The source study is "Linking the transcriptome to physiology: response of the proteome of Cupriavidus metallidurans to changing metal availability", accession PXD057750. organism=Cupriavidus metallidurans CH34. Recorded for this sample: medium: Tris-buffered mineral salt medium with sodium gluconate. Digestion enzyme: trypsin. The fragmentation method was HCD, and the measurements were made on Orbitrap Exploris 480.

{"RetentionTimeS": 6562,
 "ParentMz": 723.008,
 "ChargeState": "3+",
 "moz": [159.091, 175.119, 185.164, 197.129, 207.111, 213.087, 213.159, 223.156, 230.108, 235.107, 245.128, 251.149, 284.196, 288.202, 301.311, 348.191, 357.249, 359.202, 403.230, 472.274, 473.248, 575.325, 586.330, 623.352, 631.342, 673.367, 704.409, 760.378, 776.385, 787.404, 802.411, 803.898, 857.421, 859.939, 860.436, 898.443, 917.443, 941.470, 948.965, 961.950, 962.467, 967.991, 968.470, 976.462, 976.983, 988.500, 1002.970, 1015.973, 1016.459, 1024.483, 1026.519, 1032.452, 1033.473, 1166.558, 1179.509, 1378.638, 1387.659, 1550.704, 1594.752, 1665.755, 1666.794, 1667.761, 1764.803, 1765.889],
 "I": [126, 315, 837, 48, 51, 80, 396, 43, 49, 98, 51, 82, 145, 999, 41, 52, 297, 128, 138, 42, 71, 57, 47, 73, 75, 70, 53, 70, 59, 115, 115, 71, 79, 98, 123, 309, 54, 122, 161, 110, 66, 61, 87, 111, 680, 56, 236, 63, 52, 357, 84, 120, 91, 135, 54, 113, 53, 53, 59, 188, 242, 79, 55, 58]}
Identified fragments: y1 +R at 175.119, y3 +PS at 359.202, y4 +N at 473.248, y5 +L at 586.330, y6 +S at 673.367, y8 +DE at 917.443, y9 +D at 1032.452, y10 +F at 1179.509, b7 at 802.411, b8 +W at 988.500, y2-NH3 at 245.128, W immonium at 159.091
Candidates, best first:
1. KLTADLC(+57.02)WFDDESLNPSR 0.90
PTMs: carbamidomethylation on C7 | Calculated monoisotopic mass: 2166.0052 Da | Intensity explained: 13% | Backbone bonds with an ion: 9 of 17 | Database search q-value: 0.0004 | Source protein: sulfate adenylyltransferase (cysN, Q1LJJ1) | Taxon: Cupriavidus metallidurans | Neutral mass: 2166.002 Da
Likely also present: IVAYLARPDFGTTELDDIR, 3+, precursor 722.38. Ions: b2 at 213.159, b3 at 284.196, y2 at 288.202, y3 at 403.230, y5 at 631.342, y6 at 760.378, y12 at 1378.638